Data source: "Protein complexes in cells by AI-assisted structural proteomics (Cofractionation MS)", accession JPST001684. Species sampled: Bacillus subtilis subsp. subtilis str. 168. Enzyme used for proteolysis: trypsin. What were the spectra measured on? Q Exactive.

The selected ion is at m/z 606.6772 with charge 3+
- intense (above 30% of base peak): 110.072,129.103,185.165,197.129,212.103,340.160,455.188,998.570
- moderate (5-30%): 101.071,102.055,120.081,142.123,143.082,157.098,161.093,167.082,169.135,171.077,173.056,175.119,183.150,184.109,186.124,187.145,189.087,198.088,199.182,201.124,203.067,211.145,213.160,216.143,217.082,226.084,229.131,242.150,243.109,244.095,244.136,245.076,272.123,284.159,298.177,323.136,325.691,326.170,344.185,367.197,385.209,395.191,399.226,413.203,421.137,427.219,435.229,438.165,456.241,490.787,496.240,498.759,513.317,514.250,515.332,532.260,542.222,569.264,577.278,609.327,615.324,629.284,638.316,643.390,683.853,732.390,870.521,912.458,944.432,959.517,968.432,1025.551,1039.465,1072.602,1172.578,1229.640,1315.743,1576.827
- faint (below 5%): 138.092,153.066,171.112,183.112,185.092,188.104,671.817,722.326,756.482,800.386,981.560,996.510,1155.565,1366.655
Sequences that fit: {"IKPIHGFIDFHQIPR": "fairly high, 90%"}
Molecular formula: C87H132N24O19; Calculated monoisotopic mass: 1817.0101 Da; Precursor mass error: -0.2 ppm; Explained intensity: 13%; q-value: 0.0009; Taxon: Bacillus subtilis; Precursor neutral mass: 1817.010 Da
Peak identities:
imm. H 110.072
y11^2 683.853
imm. Q 101.071
y6^2 399.226
y13 1576.827
y1 175.119
y10 1229.640
y5^2 325.691
imm. F 120.081
y10^2 615.324
y4 513.317
y8 1025.551
y7 912.458